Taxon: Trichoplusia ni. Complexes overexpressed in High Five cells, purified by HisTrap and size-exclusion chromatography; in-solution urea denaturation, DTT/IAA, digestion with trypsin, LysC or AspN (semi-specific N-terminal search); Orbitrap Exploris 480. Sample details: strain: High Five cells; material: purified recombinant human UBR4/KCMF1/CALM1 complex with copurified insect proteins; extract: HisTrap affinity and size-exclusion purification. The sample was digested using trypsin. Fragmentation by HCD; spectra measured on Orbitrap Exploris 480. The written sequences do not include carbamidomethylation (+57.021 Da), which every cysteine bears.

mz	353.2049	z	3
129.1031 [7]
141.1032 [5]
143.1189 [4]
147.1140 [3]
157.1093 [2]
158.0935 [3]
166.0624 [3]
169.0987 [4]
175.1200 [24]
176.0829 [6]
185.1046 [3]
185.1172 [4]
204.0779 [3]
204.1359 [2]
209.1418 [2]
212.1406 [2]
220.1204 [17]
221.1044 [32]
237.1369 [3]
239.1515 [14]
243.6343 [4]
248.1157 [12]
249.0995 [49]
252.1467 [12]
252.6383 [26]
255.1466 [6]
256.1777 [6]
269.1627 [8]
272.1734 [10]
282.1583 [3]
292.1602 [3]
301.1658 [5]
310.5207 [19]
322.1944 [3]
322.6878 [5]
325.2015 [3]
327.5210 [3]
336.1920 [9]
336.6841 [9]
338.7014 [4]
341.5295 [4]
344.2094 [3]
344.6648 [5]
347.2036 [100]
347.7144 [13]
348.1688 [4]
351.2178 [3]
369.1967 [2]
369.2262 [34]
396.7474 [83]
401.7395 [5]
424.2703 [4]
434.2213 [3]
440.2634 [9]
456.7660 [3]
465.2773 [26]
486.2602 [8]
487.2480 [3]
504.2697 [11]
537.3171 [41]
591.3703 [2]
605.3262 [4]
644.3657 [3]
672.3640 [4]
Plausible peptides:
1. QHVRPAPPR	confident, 99%
Modified residues: none | Theoretical neutral mass: 1056.5941 Da | Explained intensity: 76% | Bonds covered: 7 of 8 | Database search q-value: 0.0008 | Protein: Ankyrin repeat domain-containing protein 17 isoform X1 (LOC113496677, A0A7E5VUF2) | Neutral mass: 1056.593 Da | Order not fixed by the main ion series: V3-R4
Labelled peaks:
129.1031 [7] (unknown)
141.1032 [5] (int. PA-CO)
143.1189 [4] (unknown)
147.1140 [3] (unknown)
157.1093 [2] (y1-H2O)
158.0935 [3] (y1-NH3)
166.0624 [3] (unknown)
169.0987 [4] (int. PA)
175.1200 [24] (y1)
176.0829 [6] (unknown)
185.1046 [3] (unknown)
185.1172 [4] (y3(2+))
204.0779 [3] (unknown)
204.1359 [2] (unknown)
209.1418 [2] (int. HV-CO)
212.1406 [2] (unknown)
220.1204 [17] (unknown)
221.1044 [32] (unknown)
237.1369 [3] (int. HV)
239.1515 [14] (unknown)
243.6343 [4] (unknown)
248.1157 [12] (b2-H2O)
249.0995 [49] (b2-NH3)
252.1467 [12] (b4-H2O(2+))
252.6383 [26] (b4-NH3(2+))
255.1466 [6] (y2-NH3)
256.1777 [6] (int. VR)
269.1627 [8] (y5(2+))
272.1734 [10] (y2)
282.1583 [3] (unknown)
292.1602 [3] (unknown)
301.1658 [5] (b5-NH3(2+))
310.5207 [19] (y8(3+))
322.1944 [3] (unknown)
322.6878 [5] (unknown)
325.2015 [3] (int. RPA)
327.5210 [3] (unknown)
336.1920 [9] (b6-H2O(2+))
336.6841 [9] (b6-NH3(2+))
338.7014 [4] (y6-NH3(2+))
341.5295 [4] (unknown)
344.2094 [3] (unknown)
344.6648 [5] (unknown)
347.2036 [100] (precursor-H2O(3+))
347.7144 [13] (unknown)
348.1688 [4] (b3-NH3)
351.2178 [3] (y3-H2O)
369.1967 [2] (unknown)
369.2262 [34] (y3)
396.7474 [83] (y7(2+))
401.7395 [5] (unknown)
424.2703 [4] (int. VRPA)
434.2213 [3] (unknown)
440.2634 [9] (y4)
456.7660 [3] (y8-NH3(2+))
465.2773 [26] (y8(2+))
486.2602 [8] (unknown)
487.2480 [3] (unknown)
504.2697 [11] (b4-NH3)
537.3171 [41] (y5)
591.3703 [2] (unknown)
605.3262 [4] (unknown)
644.3657 [3] (unknown)
672.3640 [4] (b6-NH3)